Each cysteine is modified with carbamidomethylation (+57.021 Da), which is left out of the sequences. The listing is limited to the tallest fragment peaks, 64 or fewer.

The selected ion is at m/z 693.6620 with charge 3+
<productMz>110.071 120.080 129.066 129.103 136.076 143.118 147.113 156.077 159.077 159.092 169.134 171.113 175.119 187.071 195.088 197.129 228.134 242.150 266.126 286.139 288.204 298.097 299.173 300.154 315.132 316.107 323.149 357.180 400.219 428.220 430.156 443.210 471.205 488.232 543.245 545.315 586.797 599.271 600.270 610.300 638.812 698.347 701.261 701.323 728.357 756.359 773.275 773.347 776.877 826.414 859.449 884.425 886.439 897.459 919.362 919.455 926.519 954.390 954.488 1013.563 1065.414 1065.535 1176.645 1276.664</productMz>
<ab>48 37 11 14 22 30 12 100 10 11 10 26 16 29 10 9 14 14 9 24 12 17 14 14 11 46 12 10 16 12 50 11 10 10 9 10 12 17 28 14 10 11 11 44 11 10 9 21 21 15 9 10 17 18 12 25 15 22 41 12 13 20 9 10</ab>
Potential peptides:
1. AGIGEVFEGHQGPVTGINCH (very likely)
Formula: C89H135N27O29S
Matched intensity: 38%
Backbone bonds with an ion: 8 of 19
Protein: Cytoplasmic dynein 1 intermediate chain 1 (DYNC1I1, O14576)
Precursor neutral mass: 2077.964 Da
Order not fixed by the main ion series: A1-G2, V6-G16
Fragment annotation: immonium H 110.071, immonium F 120.080, b2 129.066, y1 156.077, int(GIG) 228.134, b3 242.150, int(GEV) 286.139, y2-H2O 298.097, b4 299.173, int(IGE) 300.154, y2 316.107, int(GHQ) 323.149, int(GIGE) 357.180, a5 400.219, b5 428.220, y3 430.156, y4 543.245

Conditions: The sample was obtained from Homo sapiens. The sample: clinical group: histologically normal; time: adult; material: adrenal gland; extract: SDS-PAGE gel protein fractionation; method: gel fractionation, LTQ Orbitrap Elite; fraction: 10. Ion dissociation was performed by HCD.